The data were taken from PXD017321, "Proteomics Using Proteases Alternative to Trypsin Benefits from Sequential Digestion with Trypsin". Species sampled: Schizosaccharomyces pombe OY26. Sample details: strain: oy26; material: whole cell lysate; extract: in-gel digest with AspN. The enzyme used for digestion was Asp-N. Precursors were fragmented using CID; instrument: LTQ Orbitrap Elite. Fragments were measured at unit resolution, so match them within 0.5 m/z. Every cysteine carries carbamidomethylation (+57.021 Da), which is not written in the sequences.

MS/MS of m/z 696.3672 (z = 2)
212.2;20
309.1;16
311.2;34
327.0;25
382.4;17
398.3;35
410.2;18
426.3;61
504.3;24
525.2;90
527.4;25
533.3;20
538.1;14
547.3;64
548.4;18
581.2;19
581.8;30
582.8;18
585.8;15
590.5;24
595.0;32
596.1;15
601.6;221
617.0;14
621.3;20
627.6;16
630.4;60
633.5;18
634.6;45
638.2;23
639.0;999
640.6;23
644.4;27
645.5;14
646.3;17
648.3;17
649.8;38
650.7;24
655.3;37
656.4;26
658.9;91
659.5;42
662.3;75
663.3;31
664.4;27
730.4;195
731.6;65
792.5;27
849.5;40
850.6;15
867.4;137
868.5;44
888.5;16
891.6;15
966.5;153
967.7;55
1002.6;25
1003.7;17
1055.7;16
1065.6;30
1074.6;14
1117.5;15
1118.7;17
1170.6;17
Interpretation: DPNVVHPETKAKG
Chance of being right: 99%
Could also be: none close
Mods: none; Precursor error: -0.5 ppm; Backbone bonds with an ion: 9 of 12; Protein: Inorganic pyrophosphatase (ppa1, P19117); Location: 104-116; Observed mass: 1390.720 Da
Assigned peaks: 327.0 (b3), 398.3 (a4), 504.3 (y5), 525.2 (b5), 533.3 (y10^2), 590.5 (y11^2), 639.0 (y12^2), 644.4 (b6-18), 645.5 (b6-18 M+1), 658.9 (b12^2), 662.3 (b6), 663.3 (b6 M+1), 730.4 (y7), 731.6 (y7 M+1), 849.5 (y8-18), 850.6 (y8-18 M+1), 867.4 (y8), 868.5 (y8 M+1), 966.5 (y9), 967.7 (y9 M+1), 1065.6 (y10), 1117.5 (b10)